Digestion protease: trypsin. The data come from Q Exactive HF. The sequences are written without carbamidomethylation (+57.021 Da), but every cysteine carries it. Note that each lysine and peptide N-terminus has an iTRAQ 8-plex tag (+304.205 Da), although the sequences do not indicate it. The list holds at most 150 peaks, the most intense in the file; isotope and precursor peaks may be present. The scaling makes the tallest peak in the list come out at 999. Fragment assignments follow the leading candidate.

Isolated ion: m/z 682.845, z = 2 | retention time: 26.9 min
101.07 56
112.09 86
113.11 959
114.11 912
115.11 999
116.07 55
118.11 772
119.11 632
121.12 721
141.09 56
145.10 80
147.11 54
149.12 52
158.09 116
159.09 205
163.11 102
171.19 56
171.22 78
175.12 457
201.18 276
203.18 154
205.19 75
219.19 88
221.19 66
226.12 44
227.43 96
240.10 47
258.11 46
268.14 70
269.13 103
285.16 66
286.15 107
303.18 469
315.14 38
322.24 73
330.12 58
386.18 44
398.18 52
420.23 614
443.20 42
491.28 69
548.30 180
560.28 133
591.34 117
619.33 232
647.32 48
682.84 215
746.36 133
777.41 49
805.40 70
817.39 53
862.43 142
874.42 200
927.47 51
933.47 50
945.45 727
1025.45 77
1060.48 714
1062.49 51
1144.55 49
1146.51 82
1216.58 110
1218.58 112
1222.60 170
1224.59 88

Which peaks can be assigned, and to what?
115.11  tag reporter
113.11  tag reporter
114.11  tag reporter
118.11  tag reporter
945.45  y9
121.12  tag reporter
119.11  tag reporter
420.23  b1
303.18  y2
175.12  y1
619.33  b4
682.84  precursor 2+
159.09  imm. W
874.42  y8
548.30  b3
862.43  b6
560.28  y5
746.36  y6
591.34  a4
158.09  y1-NH3
286.15  y2-NH3
112.09  imm. R-NH3
805.40  b5
491.28  b2
285.16  y2-H2O
101.07  imm. Q
817.39  y7
1062.49  b8
933.47  b7
777.41  a5
240.10  internal EQ-H2O
258.11  internal EQ
386.18  internal AGAW
315.14  internal GAW

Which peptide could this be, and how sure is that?
DAGAWGAEQR
Estimated probability: 0.99
Not ruled out: none found

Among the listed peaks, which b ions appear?
b1, b2, b3, b4, b5, b6, b7 and b8.